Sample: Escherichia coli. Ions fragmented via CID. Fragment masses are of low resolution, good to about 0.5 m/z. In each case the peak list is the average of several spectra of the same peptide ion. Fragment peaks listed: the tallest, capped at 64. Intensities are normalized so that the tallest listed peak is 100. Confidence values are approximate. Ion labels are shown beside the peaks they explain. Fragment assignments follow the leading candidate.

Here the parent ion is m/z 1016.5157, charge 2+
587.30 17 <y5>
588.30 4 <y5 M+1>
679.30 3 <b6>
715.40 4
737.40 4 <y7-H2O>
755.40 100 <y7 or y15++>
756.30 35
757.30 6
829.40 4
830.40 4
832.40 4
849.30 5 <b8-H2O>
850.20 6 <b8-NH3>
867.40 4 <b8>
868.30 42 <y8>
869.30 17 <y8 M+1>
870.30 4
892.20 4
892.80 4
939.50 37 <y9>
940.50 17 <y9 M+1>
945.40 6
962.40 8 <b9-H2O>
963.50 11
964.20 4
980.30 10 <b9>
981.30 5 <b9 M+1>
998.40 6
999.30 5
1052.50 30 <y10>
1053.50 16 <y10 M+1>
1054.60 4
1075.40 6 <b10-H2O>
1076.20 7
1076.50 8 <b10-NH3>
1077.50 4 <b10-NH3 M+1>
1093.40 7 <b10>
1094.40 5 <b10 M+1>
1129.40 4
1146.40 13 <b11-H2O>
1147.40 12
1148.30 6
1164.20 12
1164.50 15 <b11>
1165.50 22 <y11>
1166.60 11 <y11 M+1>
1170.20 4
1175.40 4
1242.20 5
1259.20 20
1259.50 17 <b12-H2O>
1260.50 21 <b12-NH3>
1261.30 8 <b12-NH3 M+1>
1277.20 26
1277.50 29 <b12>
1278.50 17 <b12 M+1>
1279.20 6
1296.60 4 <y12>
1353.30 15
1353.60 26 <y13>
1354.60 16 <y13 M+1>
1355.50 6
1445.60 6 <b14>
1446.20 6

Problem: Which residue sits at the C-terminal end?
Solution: It is lysine (K).

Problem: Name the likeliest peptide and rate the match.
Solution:
  TFNC(cam)GVGMIIALPAPEVDK - confident

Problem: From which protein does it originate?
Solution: Phosphoribosylformylglycinamidine cyclo-ligase (purM, P08178), residues 297 to 315.

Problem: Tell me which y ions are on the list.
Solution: y5, y8, y9, y10, y11, y12 and y13.